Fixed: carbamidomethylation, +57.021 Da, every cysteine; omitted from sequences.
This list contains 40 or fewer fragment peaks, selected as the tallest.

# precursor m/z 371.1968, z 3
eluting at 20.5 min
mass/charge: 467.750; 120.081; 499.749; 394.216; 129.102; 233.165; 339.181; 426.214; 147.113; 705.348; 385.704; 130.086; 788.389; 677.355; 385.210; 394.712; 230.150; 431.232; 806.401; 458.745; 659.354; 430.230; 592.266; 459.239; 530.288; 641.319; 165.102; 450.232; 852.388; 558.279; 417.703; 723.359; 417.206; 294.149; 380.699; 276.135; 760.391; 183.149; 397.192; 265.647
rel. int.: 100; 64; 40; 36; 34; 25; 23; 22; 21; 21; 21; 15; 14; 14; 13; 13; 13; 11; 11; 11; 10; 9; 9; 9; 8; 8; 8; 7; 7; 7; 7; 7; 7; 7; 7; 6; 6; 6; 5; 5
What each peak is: [(147.113, "y1 +K"), (294.149, "y2 +M[Oxidation]"), (723.359, "y5 +RCL"), (426.214, "y6^2 +Q"), (499.749, "y7^2 +F"), (705.348, "b5"), (129.102, "y1-H2O"), (130.086, "y1-NH3"), (230.150, "y2-CH4SO"), (276.135, "y2-H2O"), (394.216, "y6-CH4SO^2"), (417.703, "y6-NH3^2"), (467.750, "y7-CH4SO^2"), (233.165, "a2"), (677.355, "a5"), (558.279, "internal-QRCL"), (592.266, "internal-FQRC"), (120.081, "immonium F")]
Best match: LFQRCLM[Oxidation]K
Certainty: 0.99
Modified residues: oxidation on M7
Share of listed intensity explained: 67%
Bond coverage: 6 of 7
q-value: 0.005
Precursor neutral mass: 1110.569 Da
Order not fixed by the main ion series: R4-C5

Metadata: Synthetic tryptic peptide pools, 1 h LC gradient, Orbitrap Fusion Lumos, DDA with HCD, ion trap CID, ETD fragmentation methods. Recorded for this sample: run type: standard; material: synthetic tryptic peptide pool. The method of fragmentation was HCD. Sample: chemically synthesised peptides.